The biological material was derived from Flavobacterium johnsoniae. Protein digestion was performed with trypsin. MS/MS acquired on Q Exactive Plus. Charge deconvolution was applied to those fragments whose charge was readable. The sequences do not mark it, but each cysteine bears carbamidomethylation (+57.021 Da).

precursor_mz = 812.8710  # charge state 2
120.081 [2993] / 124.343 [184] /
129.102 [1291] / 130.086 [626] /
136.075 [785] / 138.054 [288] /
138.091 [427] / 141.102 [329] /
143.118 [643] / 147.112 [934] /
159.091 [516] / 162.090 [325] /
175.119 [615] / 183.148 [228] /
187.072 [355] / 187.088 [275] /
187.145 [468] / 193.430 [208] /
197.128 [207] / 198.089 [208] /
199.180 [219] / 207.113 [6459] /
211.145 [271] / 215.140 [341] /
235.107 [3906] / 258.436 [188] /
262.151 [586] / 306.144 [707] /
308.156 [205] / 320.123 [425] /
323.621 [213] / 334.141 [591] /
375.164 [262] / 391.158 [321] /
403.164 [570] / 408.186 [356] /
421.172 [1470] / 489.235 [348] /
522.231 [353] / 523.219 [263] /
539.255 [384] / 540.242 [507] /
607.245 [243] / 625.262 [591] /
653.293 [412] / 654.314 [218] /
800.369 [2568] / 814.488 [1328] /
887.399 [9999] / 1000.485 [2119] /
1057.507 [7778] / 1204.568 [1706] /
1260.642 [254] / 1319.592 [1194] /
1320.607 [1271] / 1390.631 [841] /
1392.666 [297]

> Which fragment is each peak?
887.399 (y7); 1057.507 (y9); 207.113 (a2); 235.107 (b2); 120.081 (immonium F); 800.369 (y6); 1000.485 (y8); 1204.568 (y10); 421.172 (b4); 1319.592 (y11); 1390.631 (y12); 136.075 (immonium Y); 306.144 (b3); 175.119 (y1); 334.141 (internal FAD); 625.262 (b6); 262.151 (y2); 403.164 (b4-H2O); 320.123 (internal DFG); 653.293 (y5); 539.255 (y4); 408.186 (y3-NH3); 187.072 (internal AD); 522.231 (y4-NH3); 391.158 (internal ADFG); 607.245 (b6-H2O)

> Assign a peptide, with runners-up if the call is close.
SFADFGISFNNYSR 99%

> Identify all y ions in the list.
y1, y2, y4, y5, y6, y7, y8, y9, y10, y11 and y12.

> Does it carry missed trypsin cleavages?
Zero missed sites.

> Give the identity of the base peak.
The identity of the m/z 887.399 peak is y7: the last 7 residues (SFNNYSR), charge 1+.

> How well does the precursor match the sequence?
The m/z calculates to 812.8732, so the error is -2.7 ppm.